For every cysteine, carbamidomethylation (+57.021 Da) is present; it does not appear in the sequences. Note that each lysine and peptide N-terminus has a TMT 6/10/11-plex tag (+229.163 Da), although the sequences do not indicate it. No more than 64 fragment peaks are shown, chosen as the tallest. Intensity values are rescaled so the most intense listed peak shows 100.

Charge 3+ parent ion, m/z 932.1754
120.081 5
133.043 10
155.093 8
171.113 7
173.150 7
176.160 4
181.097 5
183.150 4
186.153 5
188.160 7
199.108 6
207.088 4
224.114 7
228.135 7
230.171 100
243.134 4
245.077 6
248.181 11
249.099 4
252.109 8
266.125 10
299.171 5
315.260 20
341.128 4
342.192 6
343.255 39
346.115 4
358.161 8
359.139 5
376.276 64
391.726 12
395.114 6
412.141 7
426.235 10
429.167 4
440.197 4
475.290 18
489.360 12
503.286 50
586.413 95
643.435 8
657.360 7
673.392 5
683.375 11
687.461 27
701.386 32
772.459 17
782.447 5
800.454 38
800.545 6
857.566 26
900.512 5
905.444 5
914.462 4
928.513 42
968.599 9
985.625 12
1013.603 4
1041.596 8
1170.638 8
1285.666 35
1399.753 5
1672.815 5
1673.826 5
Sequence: LCPTVQLEDICNHQGLTPLK
ID confidence: secure, 99%
Lower-ranked matches: -
Chemical formula: C116[13C]8H206N30[15N]2O36S2
Theoretical neutral mass: 2793.4923 Da
Mass error: +4.3 ppm
Cleavages seen: 16 of 19
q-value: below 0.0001
Taxon: Mus musculus
Precursor neutral mass: 2793.504 Da
Peak labels:
120.081 5 unknown
133.043 10 imm C(cam)
155.093 8 unknown
171.113 7 int GL
173.150 7 unknown
176.160 4 unknown
181.097 5 int PT-H2O
183.150 4 unknown
186.153 5 unknown
188.160 7 unknown
199.108 6 int PT
207.088 4 unknown
224.114 7 int NH-CO
228.135 7 int VQ
230.171 100 tag ion
243.134 4 int LE
245.077 6 int ED
248.181 11 unknown
249.099 4 unknown
252.109 8 int NH
266.125 10 int HQ
299.171 5 int QGL
315.260 20 a1
341.128 4 int CPT-H2O
342.192 6 unknown
343.255 39 b1
346.115 4 unknown
358.161 8 int LED
359.139 5 int CPT
376.276 64 y1
391.726 12 unknown
395.114 6 unknown
412.141 7 int CNH
426.235 10 int PTVQ
429.167 4 unknown
440.197 4 unknown
475.290 18 a2
489.360 12 y2
503.286 50 b2
586.413 95 y3
643.435 8 unknown
657.360 7 unknown
673.392 5 a4
683.375 11 b4-H2O
687.461 27 y4
701.386 32 b4
772.459 17 a5
782.447 5 b5-H2O
800.454 38 b5
800.545 6 y5
857.566 26 y6
900.512 5 a6
905.444 5 b13^2
914.462 4 unknown
928.513 42 b6
968.599 9 y7-NH3
985.625 12 y7
1013.603 4 a7
1041.596 8 b7
1170.638 8 b8
1285.666 35 b9
1399.753 5 unknown
1672.815 5 b12
1673.826 5 b12 iso1

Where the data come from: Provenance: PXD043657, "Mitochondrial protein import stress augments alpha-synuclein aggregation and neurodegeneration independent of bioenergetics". Biological source: Mus musculus. The sample: material: spinal cord, Triton X-100 insoluble fraction; extract: 0.5% Triton X-100 insoluble fraction. The protein sample was treated with trypsin for digestion. Measurements were performed with Orbitrap Fusion Lumos as the instrument.